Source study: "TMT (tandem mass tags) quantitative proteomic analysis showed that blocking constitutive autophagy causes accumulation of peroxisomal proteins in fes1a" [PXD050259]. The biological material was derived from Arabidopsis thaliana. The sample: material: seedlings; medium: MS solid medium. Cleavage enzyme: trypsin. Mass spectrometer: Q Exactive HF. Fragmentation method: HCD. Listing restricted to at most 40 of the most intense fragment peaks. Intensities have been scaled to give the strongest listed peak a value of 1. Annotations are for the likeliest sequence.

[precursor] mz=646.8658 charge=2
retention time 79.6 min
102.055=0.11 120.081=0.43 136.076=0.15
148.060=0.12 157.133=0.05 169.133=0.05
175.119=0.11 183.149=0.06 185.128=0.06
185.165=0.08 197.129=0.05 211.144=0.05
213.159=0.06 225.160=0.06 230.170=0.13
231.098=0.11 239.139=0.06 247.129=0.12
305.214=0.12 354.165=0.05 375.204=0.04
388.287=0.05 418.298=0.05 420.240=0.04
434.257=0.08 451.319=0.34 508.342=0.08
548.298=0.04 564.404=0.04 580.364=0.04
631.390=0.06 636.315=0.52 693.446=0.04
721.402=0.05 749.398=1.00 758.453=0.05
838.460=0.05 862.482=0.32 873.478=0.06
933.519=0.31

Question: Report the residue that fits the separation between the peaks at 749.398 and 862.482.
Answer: Subtraction gives 113.084, which matches the residue mass of leucine or isoleucine (L/I) (113.084).

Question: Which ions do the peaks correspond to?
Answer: 102.06 [Imm-E], 148.06 [y1], 157.13 [int(LA-CO)], 185.13 [int(LA)], 185.17 [int(LV-CO)], 213.16 [int(LV)], 247.13 [y2], 305.21 [cleaved tag], 434.26 [b1], 636.32 [b3], 721.40 [a4], 749.40 [b4], 862.48 [b5], 933.52 [b6]

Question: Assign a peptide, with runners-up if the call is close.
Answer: [TMTpro]-ESDLLALVE (99%)

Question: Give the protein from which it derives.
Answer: 10 kDa chaperonin 2, chloroplastic (CPN10-2, O80504), residues 131 to 139; it is shared, with other genes numbering 1.

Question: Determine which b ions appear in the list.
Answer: b1, b3, b4, b5 and b6.

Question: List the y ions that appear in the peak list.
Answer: y1 and y2.